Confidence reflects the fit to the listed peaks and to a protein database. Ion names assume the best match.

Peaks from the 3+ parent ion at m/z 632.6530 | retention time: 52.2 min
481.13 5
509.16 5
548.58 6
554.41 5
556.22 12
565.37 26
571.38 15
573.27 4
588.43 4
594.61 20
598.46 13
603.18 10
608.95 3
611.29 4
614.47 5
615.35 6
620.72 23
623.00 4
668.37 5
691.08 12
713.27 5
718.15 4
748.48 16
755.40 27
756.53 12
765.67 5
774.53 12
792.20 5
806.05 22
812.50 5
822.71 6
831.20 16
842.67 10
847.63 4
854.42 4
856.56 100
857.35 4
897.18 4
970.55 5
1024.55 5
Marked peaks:
| m/z | ion |
|---|---|
| 554.41 | y4 |
| 611.29 | y5 |
| 668.37 | y6 |
| 755.40 | y7 |
| 854.42 | y8 |
| 598.46 | y11^2+ |
| 691.08 | y14^2+ |
| 748.48 | y15^2+ |
| 806.05 | y16^2+ |
| 856.56 | y17^2+ |
| 573.27 | b6 |
| 571.38 | b12^2+ or y17^3+ |
| 756.53 | y7 isotope |
Ranked matches: {"ALTDDGAGLDIVSGGELHR": "high, 99%"}
Monoisotopic mass: 1894.9385 Da
Error: -0.7 ppm
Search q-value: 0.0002
Measured neutral mass: 1894.937 Da

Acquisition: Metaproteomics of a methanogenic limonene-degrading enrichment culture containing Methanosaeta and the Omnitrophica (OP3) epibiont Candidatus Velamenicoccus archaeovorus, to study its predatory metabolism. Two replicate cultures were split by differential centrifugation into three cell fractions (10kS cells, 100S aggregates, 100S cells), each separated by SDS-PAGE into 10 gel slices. Differential ultracentrifugation (10 000 S and 100 S), protein extraction, SDS-PAGE with 10 slices per lane, in-gel trypsin digestion, C18 ZipTip cleanup, Easy-nLC II nano-HPLC with LTQ Orbitrap Velos MS/MS. Sample details: run type: fraction series; organism: Methanosaeta and Candidatus Velamenicoccus archaeovorus (enrichment culture); material: cells; medium: methanogenic medium with limonene as carbon source; extract: 10 000 S pellet (10kS cells); fraction: gel slice 02. The protein sample was treated with trypsin for digestion. Peptides were fragmented with CID and the spectra were recorded on LTQ Orbitrap Velos. The fragment scans are low resolution (about ±0.5 m/z).